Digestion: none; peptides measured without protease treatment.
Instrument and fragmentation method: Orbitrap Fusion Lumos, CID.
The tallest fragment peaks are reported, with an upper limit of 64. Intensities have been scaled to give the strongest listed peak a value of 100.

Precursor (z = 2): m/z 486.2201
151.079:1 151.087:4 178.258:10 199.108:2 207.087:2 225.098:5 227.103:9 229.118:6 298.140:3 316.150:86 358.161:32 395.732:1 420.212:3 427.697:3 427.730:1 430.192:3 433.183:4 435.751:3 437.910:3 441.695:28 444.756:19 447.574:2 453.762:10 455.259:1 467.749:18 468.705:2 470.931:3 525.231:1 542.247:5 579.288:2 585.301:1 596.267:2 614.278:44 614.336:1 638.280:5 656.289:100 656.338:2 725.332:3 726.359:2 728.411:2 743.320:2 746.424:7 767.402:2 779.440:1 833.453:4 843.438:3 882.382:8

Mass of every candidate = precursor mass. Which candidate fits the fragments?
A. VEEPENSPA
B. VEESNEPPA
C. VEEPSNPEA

VEEPSNPEA, candidate C. b and y ions with a match: 5 for A, 5 for B and 9 for C.

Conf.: 0.99
Assigned peaks:
- 199.108: internal EP-CO
- 227.103: internal EP
- 229.118: b2
- 298.140: y3-H2O
- 316.150: y3
- 358.161: b3
- 430.192: y4
- 525.231: internal PSNPE
- 542.247: b5
- 596.267: y6-H2O
- 614.278: y6
- 638.280: b6-H2O
- 656.289: b6
- 743.320: y7
- 882.382: b8